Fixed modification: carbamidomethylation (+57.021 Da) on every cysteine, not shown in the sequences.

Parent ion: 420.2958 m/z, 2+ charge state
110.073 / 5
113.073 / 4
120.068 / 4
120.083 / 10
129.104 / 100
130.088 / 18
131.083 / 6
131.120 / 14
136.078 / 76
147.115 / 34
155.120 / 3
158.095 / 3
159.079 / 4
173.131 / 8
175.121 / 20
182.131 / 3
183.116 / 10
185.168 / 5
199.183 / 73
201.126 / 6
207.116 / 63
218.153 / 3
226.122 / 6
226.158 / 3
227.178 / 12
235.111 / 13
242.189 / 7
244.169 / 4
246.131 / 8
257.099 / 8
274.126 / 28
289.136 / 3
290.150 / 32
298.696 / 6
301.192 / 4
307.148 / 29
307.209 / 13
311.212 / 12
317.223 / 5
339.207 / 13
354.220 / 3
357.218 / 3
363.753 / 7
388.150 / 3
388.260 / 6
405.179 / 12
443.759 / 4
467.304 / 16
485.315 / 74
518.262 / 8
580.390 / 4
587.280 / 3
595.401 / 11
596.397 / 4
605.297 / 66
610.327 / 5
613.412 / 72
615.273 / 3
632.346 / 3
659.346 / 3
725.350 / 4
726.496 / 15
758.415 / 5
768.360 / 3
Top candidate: LIKPAGIK
How sure: firm, 98%
Modified residues: none
Precursor mass error: +15.5 ppm
Matched intensity: 46%
Bonds covered: 7 of 7
Assigned peaks: y1-H2O at 129.10; y5 at 485.32; a2 at 199.18; y6 at 613.41; y1 at 147.12; y1-NH3 at 130.09; y7 at 726.50; PAGI internal at 339.21; y6²⁺ at 307.21; b2 at 227.18; y2-H2O at 242.19; y7²⁺ at 363.75; PAG internal at 226.12; y4 at 388.26; y6-NH3²⁺ at 298.70; y3 at 317.22; b6 at 580.39; KPAG internal at 354.22; b4-NH3²⁺ at 218.15

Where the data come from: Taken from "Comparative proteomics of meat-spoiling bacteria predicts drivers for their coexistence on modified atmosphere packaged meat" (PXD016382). Sample details: material: bacterial cells; medium: meat simulation medium; time: exponential growth phase. Proteins were subjected to digestion with trypsin. MS2 spectra: HCD, acquired on Q Exactive HF-X.